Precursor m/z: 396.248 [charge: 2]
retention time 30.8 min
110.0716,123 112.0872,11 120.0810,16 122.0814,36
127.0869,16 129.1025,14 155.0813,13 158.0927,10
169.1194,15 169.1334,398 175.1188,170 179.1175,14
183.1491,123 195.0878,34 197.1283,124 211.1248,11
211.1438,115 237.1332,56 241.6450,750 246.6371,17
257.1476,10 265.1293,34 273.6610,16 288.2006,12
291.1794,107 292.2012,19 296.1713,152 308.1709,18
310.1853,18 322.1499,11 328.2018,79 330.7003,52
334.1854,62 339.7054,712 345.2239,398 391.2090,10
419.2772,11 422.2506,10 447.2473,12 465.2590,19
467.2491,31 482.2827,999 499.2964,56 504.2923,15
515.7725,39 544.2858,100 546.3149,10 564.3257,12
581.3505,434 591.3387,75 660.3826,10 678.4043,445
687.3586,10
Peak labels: y1 175.1188 | y2 288.2006 | y3 345.2239 | y4 482.2827 | y4++ 241.6450 | y5 581.3505 | y5++ 291.1794 | y6 678.4043 | y6++ 339.7054 | b2 211.1438 | b5 504.2923 | y1-NH3 158.0927 | y4-NH3 465.2590 | y5-NH3 564.3257 | b3-H2O 292.2012 | a2 183.1491 | internal PV-CO 169.1334 | internal HG 195.0878 | internal PV 197.1283 | internal VH 237.1332 | internal HGI 308.1709 | internal PVH 334.1854 | internal PVHG 391.2090 | imm H 110.0716 | imm R-NH3 112.0872
Candidate: IPVHGIR
Posterior probability: 0.99
Molecular formula: C36H62N12O8 | Intensity explained: 85% | Cleavages seen: 6 of 6 | Species: Homo sapiens | Order not fixed by the main ion series: none

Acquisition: The sample was obtained from Homo sapiens. Fragmentation was done with HCD.